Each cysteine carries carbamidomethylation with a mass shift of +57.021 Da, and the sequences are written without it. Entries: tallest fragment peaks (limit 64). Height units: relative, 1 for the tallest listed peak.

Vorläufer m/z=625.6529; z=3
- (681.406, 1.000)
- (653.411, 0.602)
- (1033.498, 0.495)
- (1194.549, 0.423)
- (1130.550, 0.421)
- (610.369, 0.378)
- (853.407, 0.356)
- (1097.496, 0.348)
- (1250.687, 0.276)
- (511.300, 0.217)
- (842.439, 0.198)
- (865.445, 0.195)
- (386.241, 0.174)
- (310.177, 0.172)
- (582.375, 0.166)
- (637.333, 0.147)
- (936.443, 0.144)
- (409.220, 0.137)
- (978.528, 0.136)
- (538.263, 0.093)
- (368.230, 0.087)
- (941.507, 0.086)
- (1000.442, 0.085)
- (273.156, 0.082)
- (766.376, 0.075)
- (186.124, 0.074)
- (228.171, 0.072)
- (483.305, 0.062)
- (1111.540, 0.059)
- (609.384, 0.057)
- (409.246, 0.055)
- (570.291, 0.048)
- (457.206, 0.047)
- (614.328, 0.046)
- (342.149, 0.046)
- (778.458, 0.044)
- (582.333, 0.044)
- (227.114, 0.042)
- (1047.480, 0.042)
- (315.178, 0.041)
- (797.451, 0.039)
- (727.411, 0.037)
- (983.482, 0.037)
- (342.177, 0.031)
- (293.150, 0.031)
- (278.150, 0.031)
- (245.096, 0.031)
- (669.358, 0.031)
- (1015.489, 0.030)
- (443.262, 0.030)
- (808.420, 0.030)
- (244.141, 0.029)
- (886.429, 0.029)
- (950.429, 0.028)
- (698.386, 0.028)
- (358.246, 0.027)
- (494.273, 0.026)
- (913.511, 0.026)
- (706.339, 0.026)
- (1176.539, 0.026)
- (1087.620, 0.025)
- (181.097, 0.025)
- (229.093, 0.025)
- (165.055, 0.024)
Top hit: SRAPVVAPPM(+15.99)SEVESRF (confidence 99%)
Modifications: oxidation on M10 | Molecular formula: C81H131N23O26S | Calculated monoisotopic mass: 1873.9356 Da | Precursor error: +0.7 ppm | Bonds covered: 12 of 16 | Protein match: Large ribosomal subunit protein mL46 (mrpl-46, C0VXV6) | Organism: Caenorhabditis elegans | Neutral mass: 1873.937 Da | Order not fixed by the main ion series: S1-R2, P4-V5, S15-F17
Marked peaks: b7 681.406, a7 653.411, y9-CH4SO 1033.498, y10 1194.549, y10-CH4SO 1130.550, b6 610.369, y7 853.407, y9 1097.496, b5 511.300, a6 582.375, y5 637.333, y8-CH4SO 936.443, y3 409.220, y4 538.263, y8 1000.442, y6 766.376, a5 483.305, int(PPM(+15.99)) 342.149, b8 778.458, b2-NH3 227.114, b3 315.178, int(PM(+15.99)) 245.096, b2 244.141, b5-NH3 494.273, y10-H2O 1176.539

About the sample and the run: This one is from Caenorhabditis elegans. Recorded for this sample: strain: syp-4::ha(ie29); gfp::cosa-1(meIs8); genotype: HA-tagged SYP-4, GFP-tagged COSA-1; material: meiotic nuclei from germline; time: young adult (48 hours after L1); medium: peptone-enriched nematode growth medium with E. coli OP50; treatment: bait: anti-HA antibody (SYP-4::HA); extract: anti-HA immunoprecipitation, in-gel digestion. The proteins were cleaved with chymotrypsin.